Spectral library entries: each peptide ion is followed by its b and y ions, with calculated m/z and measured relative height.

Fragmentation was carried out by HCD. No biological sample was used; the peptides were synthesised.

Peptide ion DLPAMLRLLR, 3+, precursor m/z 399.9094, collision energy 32
-----
- 175.119(15) y(1)
- 229.118(4) b(2)
- 288.203(1) y(2)
- 335.740(3) y(5)^2
- 401.260(9) y(6)^2
- 436.779(46) y(7)^2
- 485.305(100) y(8)^2
- 670.472(1) y(5)
- 872.550(1) y(7)
-----

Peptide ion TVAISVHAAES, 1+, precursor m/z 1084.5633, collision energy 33
-----
- 201.123(28) b(2)
- 272.160(68) b(3)
- 385.245(15) b(4)
- 514.226(100) y(5)
- 571.345(11) b(6)
- 700.326(17) y(7)
- 708.404(61) b(7)
- 779.441(49) b(8)
- 850.478(30) b(9)
-----

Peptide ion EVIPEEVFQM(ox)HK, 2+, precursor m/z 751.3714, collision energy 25
-----
- 147.113(1) y(1)
- 229.118(29) b(2)
- 284.172(1) y(2)
- 342.202(7) b(3)
- 431.207(1) y(3)
- 439.255(1) b(4)
- 467.726(1) y(7)^2
- 532.247(1) y(8)^2
- 559.266(2) y(4)
- 568.298(1) b(5)
- 580.774(100) y(9)^2
- 637.316(17) y(10)^2
- 686.850(1) y(11)^2
- 697.340(1) b(6)
- 706.334(5) y(5)
- 796.409(1) b(7)
- 805.403(3) y(6)
- 934.445(3) y(7)
- 943.477(1) b(8)
- 1063.488(2) y(8)
- 1071.536(1) b(9)
- 1160.541(38) y(9)
- 1218.571(1) b(10)
- 1273.625(1) y(10)
- 1355.630(1) b(11)
-----

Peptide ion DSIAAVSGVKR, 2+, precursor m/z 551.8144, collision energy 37
-----
- 175.119(22) y(1)
- 203.066(15) b(2)
- 273.672(4) y(5)^2
- 303.214(4) y(2)
- 316.150(21) b(3)
- 323.206(6) y(6)^2
- 358.724(6) y(7)^2
- 387.187(13) b(4)
- 394.243(8) y(8)^2
- 402.282(1) y(3)
- 450.785(2) y(9)^2
- 458.225(5) b(5)
- 459.304(12) y(4)
- 546.336(53) y(5)
- 645.404(46) y(6)
- 716.441(73) y(7)
- 787.478(100) y(8)
- 900.562(6) y(9)
-----